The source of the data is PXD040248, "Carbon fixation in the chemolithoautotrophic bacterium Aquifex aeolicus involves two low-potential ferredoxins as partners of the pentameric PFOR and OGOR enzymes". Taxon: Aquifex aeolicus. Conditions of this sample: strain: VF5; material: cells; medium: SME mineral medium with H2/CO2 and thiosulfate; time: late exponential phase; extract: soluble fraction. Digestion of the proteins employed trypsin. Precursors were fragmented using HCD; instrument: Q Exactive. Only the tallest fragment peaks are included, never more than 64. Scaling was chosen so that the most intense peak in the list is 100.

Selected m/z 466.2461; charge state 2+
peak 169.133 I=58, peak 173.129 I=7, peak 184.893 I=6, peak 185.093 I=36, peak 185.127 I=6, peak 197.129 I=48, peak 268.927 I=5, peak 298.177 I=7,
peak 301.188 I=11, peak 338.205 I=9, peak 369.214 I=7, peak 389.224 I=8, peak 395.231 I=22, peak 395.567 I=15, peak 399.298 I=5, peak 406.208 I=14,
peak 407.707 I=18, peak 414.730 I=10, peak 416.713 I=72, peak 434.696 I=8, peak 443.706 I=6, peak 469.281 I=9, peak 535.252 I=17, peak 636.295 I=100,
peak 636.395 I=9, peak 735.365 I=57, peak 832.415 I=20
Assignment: VPVTESSGR
Match probability: 99%
Modified residues: none | Chemical formula: C38H66N12O15 | Precursor error: +0.6 ppm | Matched intensity: 70% | Bonds covered: 5 of 8 | Residues the ladder does not order: S6-R9
Fragment ions:
peak 169.133 I=58 <a2+>, peak 173.129 I=7 <?>, peak 184.893 I=6 <?>, peak 185.093 I=36 <?>, peak 185.127 I=6 <?>, peak 197.129 I=48 <b2+>, peak 268.927 I=5 <?>, peak 298.177 I=7 <internal PVT>,
peak 301.188 I=11 <?>, peak 338.205 I=9 <?>, peak 369.214 I=7 <?>, peak 389.224 I=8 <?>, peak 395.231 I=22 <?>, peak 395.567 I=15 <?>, peak 399.298 I=5 <?>, peak 406.208 I=14 <y4+>,
peak 407.707 I=18 <y8-H2O++>, peak 414.730 I=10 <?>, peak 416.713 I=72 <y8++>, peak 434.696 I=8 <?>, peak 443.706 I=6 <?>, peak 469.281 I=9 <?>, peak 535.252 I=17 <y5+>, peak 636.295 I=100 <y6+>,
peak 636.395 I=9 <?>, peak 735.365 I=57 <y7+>, peak 832.415 I=20 <y8+>